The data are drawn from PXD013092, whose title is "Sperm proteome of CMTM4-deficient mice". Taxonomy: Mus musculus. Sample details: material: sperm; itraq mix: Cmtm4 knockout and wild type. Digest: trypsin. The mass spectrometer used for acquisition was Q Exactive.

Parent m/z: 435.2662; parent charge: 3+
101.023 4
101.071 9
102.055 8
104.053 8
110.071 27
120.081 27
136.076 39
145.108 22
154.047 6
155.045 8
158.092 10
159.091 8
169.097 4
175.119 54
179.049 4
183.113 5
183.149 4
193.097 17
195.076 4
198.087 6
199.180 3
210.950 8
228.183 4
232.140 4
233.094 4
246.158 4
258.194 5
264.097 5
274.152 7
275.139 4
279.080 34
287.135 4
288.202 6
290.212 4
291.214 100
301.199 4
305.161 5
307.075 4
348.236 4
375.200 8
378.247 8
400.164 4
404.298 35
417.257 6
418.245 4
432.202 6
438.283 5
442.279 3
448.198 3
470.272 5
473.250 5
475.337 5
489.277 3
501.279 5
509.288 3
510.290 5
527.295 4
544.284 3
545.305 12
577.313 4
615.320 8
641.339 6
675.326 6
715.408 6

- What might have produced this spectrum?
  - [iTRAQ4plex]-ELTGLGNALK[iTRAQ4plex], high

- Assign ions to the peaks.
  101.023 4 n/a
101.071 9 n/a
102.055 8 E immonium
104.053 8 n/a
110.071 27 n/a
120.081 27 n/a
136.076 39 n/a
145.108 22 cleaved tag
154.047 6 n/a
155.045 8 n/a
158.092 10 n/a
159.091 8 n/a
169.097 4 n/a
175.119 54 n/a
179.049 4 n/a
183.113 5 n/a
183.149 4 n/a
193.097 17 n/a
195.076 4 n/a
198.087 6 n/a
199.180 3 n/a
210.950 8 n/a
228.183 4 n/a
232.140 4 n/a
233.094 4 n/a
246.158 4 a1
258.194 5 n/a
264.097 5 n/a
274.152 7 b1
275.139 4 n/a
279.080 34 n/a
287.135 4 n/a
288.202 6 n/a
290.212 4 n/a
291.214 100 y1
301.199 4 n/a
305.161 5 n/a
307.075 4 n/a
348.236 4 n/a
375.200 8 n/a
378.247 8 n/a
400.164 4 n/a
404.298 35 y2
417.257 6 n/a
418.245 4 n/a
432.202 6 n/a
438.283 5 n/a
442.279 3 n/a
448.198 3 n/a
470.272 5 b3-18
473.250 5 n/a
475.337 5 y3
489.277 3 n/a
501.279 5 n/a
509.288 3 n/a
510.290 5 n/a
527.295 4 b4-18
544.284 3 n/a
545.305 12 b4
577.313 4 n/a
615.320 8 n/a
641.339 6 n/a
675.326 6 n/a
715.408 6 b6